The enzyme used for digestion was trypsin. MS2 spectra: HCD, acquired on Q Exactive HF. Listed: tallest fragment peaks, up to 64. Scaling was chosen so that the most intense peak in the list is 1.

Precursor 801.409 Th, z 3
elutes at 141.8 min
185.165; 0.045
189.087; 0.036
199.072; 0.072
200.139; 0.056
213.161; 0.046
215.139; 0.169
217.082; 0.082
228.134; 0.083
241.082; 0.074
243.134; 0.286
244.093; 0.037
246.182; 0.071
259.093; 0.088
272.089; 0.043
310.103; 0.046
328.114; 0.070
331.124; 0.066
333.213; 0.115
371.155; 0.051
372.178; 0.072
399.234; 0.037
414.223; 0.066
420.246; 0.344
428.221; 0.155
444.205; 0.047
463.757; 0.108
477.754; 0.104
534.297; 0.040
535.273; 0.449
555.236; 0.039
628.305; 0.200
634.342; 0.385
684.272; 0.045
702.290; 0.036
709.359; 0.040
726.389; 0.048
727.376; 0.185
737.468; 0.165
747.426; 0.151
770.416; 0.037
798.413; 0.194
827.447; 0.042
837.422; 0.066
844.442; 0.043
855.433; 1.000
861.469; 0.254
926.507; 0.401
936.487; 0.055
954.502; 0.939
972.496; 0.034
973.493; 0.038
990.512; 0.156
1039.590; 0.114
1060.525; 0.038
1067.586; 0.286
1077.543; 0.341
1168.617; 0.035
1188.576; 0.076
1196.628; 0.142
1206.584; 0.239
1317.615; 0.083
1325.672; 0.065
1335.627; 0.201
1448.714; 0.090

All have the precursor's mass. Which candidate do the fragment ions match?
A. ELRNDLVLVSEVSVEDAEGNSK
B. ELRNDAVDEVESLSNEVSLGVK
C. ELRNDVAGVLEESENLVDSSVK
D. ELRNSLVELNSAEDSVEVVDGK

C, peptide ELRNDVAGVLEESENLVDSSVK. Ion matches (b and y): 3 for A, 5 for B, 25 for C and 3 for D.

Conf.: 0.99
Fragment annotation: 855.433 b8+, 954.502 b9+, 535.273 y5+, 926.507 a9+, 634.342 y6+, 420.246 y4+, 1077.543 y10+, 243.134 b2+, 1067.586 b10+, 861.469 y8+, 1206.584 y11+, 1335.627 y12+, 628.305 b5+, 798.413 b7+, 727.376 b6+, 215.139 a2+, 990.512 y9+, 428.221 b8++, 747.426 y7+, 1196.628 b11+, 333.213 y3+, 1039.590 a10+, 477.754 b9++, 1448.714 y13+, 259.093 internal-EE, 1317.615 y12-H2O+, 228.134 internal-NL, 217.082 internal-ES, 1188.576 y11-H2O+, 241.082 internal-EE-H2O, 199.072 internal-ES-H2O, 372.178 internal-LEE, 246.182 y2+, 331.124 internal-SEN, 837.422 b8-H2O+, 1325.672 b12+, 200.139 internal-NL-CO, 936.487 b9-H2O+, 213.161 internal-VL, 185.165 internal-VL-CO, 844.442 y8-NH3+, 534.297 b10++, 709.359 b6-H2O+, 1060.525 y10-NH3+, 973.493 y9-NH3+, 399.234 b3+, 770.416 a7+, 244.093 internal-EN, 189.087 internal-ES-CO, 972.496 y9-H2O+